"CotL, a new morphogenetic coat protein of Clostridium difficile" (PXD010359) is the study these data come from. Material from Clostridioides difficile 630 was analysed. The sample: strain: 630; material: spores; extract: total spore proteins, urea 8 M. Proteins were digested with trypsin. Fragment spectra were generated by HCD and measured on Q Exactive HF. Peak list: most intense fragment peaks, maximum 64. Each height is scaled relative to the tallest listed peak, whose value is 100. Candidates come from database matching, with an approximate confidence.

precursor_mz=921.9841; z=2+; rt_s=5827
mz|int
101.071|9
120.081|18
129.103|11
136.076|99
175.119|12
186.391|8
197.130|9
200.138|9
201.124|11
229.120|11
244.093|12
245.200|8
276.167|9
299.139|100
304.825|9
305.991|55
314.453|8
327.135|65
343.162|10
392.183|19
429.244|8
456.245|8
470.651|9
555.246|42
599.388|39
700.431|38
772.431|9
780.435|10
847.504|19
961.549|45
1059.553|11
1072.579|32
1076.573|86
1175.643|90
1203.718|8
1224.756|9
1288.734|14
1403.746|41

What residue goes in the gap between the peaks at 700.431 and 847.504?
The step is 147.073; phenylalanine (F) has residue mass 147.068 and matches it.

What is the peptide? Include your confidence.
YYIDIVDNFTPIITR [0.99]

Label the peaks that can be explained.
[(175.12, "y1+"), (276.17, "y2+"), (599.39, "y5+"), (700.43, "y6+"), (847.50, "y7+"), (961.55, "y8+"), (1076.57, "y9+"), (1175.64, "y10+"), (1288.73, "y11+"), (1403.75, "y12+"), (327.14, "b2+"), (555.25, "b4+"), (1059.55, "y9-NH3+"), (299.14, "a2+"), (201.12, "internal-ID-CO"), (229.12, "internal-ID"), (392.18, "internal-YID"), (120.08, "Imm-F"), (136.08, "Imm-Y")]